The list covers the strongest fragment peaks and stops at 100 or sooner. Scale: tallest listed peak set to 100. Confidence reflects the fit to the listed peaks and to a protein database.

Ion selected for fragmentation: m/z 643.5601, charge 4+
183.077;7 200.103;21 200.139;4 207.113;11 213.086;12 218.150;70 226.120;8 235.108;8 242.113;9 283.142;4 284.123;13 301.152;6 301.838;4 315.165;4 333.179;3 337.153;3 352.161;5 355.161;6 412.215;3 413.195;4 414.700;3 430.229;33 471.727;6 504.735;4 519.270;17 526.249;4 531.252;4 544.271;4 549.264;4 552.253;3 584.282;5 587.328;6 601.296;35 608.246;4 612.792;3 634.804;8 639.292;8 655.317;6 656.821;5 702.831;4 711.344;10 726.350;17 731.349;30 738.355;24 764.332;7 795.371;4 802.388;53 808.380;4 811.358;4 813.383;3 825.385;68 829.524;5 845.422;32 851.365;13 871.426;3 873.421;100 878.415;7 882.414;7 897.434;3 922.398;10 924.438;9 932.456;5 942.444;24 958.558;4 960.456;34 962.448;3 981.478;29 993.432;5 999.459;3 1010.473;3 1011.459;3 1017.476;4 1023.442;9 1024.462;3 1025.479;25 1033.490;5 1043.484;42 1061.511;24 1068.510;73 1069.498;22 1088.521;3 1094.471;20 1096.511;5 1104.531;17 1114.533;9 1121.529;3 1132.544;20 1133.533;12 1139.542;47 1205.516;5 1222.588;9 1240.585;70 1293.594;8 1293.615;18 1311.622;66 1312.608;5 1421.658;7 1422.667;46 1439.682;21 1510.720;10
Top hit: FSQRPDAASTAQATASGVSHGNPDAK
How sure: 99%
Also possible: none
Modified residues: none | Error: +0.1 ppm | Matched intensity: 77% | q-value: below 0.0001 | Protein: Phenol 2-monooxygenase (SMACR_06784, A0A8S8ZNQ0) | Cleavage: one end was not made by the enzyme
Peak assignments:
  200.103 int(AQ)
  200.139 y2-H2O+
  207.113 a2+
  213.086 int(PD)
  218.150 y2+
  235.108 b2+
  284.123 int(PDA)
  301.152 y6++
  315.165 y3-H2O+
  333.179 y3+
  355.161 int(PDAA)
  412.215 y4-H2O+
  413.195 y8++
  430.229 y4+
  471.727 b9-H2O++
  519.270 b4+
  526.249 y11-NH3++
  531.252 b10++
  544.271 y5+
  601.296 y6+
  639.292 p-NH3++++
  711.344 y15-H2O++
  731.349 b6+
  738.355 y7+
  802.388 b7+
  825.385 y8+
  845.422 a8+
  873.421 b8+
  924.438 y9+
  932.456 a9+
  942.444 b9-H2O+
  960.456 b9+
  981.478 y10+
  1043.484 b10-H2O+
  1061.511 b10+
  1068.510 y11+
  1096.511 y23-NH3++
  1114.533 b11-H2O+
  1121.529 y12-H2O+
  1132.544 b11+
  1139.542 y12+
  1222.588 y13-H2O+
  1240.585 y13+
  1293.615 y14-H2O+
  1311.622 y14+
  1421.658 y15-H2O+
  1422.667 y15-NH3+
  1439.682 y15+
  1510.720 y16+

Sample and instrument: Taxonomy: Sordaria macrospora. Experimental condition: strain: R19027 (wild type); genotype: wild type; genome: PRJNA391581; material: mycelium; time: 7 days; medium: BMM liquid medium; method: trypsin digestion, pH 8. Enzymatic digestion was performed using trypsin.